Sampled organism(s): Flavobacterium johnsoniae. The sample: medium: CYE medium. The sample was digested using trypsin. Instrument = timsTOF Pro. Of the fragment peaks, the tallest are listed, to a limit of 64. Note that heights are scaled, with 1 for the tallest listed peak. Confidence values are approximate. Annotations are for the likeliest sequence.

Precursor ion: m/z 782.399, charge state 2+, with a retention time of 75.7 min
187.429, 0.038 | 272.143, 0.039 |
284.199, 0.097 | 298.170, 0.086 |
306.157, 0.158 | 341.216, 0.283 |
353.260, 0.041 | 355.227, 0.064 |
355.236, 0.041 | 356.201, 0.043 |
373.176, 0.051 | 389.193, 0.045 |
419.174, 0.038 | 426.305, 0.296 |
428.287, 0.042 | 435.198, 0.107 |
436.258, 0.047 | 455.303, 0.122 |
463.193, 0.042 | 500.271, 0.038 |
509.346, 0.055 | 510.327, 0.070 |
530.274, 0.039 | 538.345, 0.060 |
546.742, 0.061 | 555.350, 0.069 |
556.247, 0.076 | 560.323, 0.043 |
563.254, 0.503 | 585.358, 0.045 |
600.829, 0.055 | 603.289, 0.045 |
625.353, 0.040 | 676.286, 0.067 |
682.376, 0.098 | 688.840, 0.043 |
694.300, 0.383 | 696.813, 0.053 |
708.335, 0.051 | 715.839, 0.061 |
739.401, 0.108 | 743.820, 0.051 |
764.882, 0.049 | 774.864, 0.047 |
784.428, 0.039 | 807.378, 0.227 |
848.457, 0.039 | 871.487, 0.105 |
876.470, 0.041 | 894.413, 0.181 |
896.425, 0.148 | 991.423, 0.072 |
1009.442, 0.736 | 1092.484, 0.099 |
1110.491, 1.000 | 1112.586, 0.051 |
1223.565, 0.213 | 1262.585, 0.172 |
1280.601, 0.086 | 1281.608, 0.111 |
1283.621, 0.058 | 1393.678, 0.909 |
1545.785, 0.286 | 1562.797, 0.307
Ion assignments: 284.199 b3, 306.157 y2, 341.216 b4, 435.198 y3, 546.742 y9-H2O 2+, 555.350 b6, 563.254 y4, 603.289 y10-H2O 2+, 676.286 y5-H2O, 688.840 y12-NH3 2+, 694.300 y5, 739.401 b8-H2O, 807.378 y6, 894.413 y7, 991.423 y8-H2O, 1009.442 y8, 1092.484 y9-H2O, 1110.491 y9, 1112.586 b11-NH3, 1223.565 y10, 1262.585 y11-H2O, 1280.601 y11, 1281.608 y11 M+1, 1393.678 y12
Likeliest peptide: AVLGLTDSLMQEMR
Est. probability: 99%
Also possible: none
Molecular formula: C65H114N18O22S2 | Calculated monoisotopic mass: 1562.7796 Da | Cleavages seen: 11 of 13 | Cleavage: one end was not made by the enzyme | Residues the ladder does not order: A1-V2, M13-R14